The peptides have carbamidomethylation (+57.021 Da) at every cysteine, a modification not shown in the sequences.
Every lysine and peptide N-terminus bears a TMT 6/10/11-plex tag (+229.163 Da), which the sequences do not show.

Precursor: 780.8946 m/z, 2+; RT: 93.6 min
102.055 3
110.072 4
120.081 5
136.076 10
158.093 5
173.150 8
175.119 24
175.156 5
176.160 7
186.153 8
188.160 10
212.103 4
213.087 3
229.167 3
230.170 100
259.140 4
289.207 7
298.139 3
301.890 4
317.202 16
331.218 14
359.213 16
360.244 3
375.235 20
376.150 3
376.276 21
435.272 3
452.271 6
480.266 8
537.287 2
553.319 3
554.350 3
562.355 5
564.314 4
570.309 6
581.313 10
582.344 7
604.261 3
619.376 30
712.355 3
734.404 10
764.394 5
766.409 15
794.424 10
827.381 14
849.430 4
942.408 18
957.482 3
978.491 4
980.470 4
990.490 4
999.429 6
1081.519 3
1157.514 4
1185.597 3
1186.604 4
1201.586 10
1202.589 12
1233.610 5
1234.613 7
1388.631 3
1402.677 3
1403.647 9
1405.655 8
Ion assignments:
376.28,y1
562.36,y2
619.38,y3
734.40,y4
849.43,y5
980.47,y6
1081.52,y7
317.20,b1
480.27,b2
581.31,b3
712.36,b4
827.38,b5
942.41,b6
999.43,b7
289.21,a1
452.27,a2
553.32,a3
136.08,imm(Y)
230.17,tag ion
First choice: SYTMDDGWK
Match confidence: very high
Elemental formula: C64[13C]8H107N13[15N]2O21S
Theoretical neutral mass: 1559.7696 Da
Error: +3.2 ppm
Explained intensity: 49%
Bond coverage: 8 of 8
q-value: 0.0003
Observed mass: 1559.775 Da
Order taken from the database: none

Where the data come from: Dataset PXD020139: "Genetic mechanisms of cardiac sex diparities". Material from Mus musculus was analysed. The study examines sex differences in mouse heart proteomes across the genetically diverse Collaborative Cross founder strains, in four core genotypes mice separating hormonal from chromosomal effects, and in embryonic day 9.5 hearts. Adult hearts were quantified with TMT 10-plex sets mixing sexes and strains or genotypes; embryonic hearts were analysed label-free. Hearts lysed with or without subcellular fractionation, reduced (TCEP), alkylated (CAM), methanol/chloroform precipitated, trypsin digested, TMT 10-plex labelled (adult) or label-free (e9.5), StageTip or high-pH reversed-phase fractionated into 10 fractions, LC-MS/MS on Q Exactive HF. Experimental condition: material: heart; mixed conditions: sexes and strains or genotypes in one TMT set; fraction: 3. The enzyme used for digestion was trypsin. Measured on Q Exactive HF (HCD).